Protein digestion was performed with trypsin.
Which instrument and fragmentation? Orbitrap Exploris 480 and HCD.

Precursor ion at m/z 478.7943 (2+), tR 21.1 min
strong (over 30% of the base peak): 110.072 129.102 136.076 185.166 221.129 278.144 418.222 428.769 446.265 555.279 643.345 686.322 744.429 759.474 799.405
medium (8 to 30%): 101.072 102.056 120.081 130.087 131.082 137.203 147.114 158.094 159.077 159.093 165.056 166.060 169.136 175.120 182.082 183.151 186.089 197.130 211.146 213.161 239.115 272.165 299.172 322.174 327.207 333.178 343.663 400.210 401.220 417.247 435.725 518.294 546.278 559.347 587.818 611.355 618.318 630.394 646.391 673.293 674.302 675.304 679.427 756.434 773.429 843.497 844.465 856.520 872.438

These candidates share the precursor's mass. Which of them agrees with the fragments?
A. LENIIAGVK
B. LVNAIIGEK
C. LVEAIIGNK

Which one? B, LVNAIIGEK. Counting the matched b and y ions gives 2 for A, 9 for B and 4 for C.

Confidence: 0.99
Annotated peaks:
* 102.056 = imm E
* 129.102 = y1-H2O
* 130.087 = y1-NH3
* 147.114 = y1
* 185.166 = a2
* 213.161 = b2
* 299.172 = internal NAI
* 327.207 = b3
* 333.178 = y3
* 446.265 = y4
* 559.347 = y5
* 630.394 = y6
* 744.429 = y7
* 843.497 = y8